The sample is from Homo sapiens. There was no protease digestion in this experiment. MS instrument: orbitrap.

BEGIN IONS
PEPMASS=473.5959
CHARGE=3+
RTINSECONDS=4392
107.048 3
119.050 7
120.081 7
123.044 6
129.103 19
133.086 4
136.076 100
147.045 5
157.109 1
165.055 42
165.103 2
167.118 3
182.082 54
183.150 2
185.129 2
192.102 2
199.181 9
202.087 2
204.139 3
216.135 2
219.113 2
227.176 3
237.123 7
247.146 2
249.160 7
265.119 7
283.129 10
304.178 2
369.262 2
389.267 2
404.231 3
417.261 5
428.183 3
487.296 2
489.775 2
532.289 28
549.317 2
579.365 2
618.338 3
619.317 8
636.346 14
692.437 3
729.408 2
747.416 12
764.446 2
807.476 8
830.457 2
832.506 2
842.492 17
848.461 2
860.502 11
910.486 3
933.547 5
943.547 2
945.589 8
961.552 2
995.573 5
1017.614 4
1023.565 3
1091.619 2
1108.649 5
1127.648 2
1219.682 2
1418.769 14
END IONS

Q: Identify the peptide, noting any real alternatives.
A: RFIDSKLIYTY
Posterior probability: 0.99

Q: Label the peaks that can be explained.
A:
136.076 → imm(Y)
182.082 → y1
532.289 → b4
842.492 → b7-H2O
1418.769 → precursor
747.416 → b6
860.502 → b7
283.129 → y2
199.181 → int LI-CO
619.317 → b5
265.119 → y2-H2O
120.081 → imm(F)
417.261 → b3
227.176 → int LI
428.183 → y3-H2O
832.506 → a7
729.408 → b6-H2O
304.178 → b2
389.267 → a3
1219.682 → b10-H2O
487.296 → b8^2+
216.135 → int SK

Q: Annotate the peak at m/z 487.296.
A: The signal at m/z 487.296 is annotated b8^2+: the first 8 residues (RFIDSKLI), charge 2+.

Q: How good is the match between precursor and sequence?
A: The theoretical m/z is 473.5941, which gives an error of +3.7 ppm.

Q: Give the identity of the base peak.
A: At m/z 136.076 the ion is imm(Y), which denotes the immonium ion of tyrosine.

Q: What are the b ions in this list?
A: b2, b3, b4, b5, b6, b7 and b8.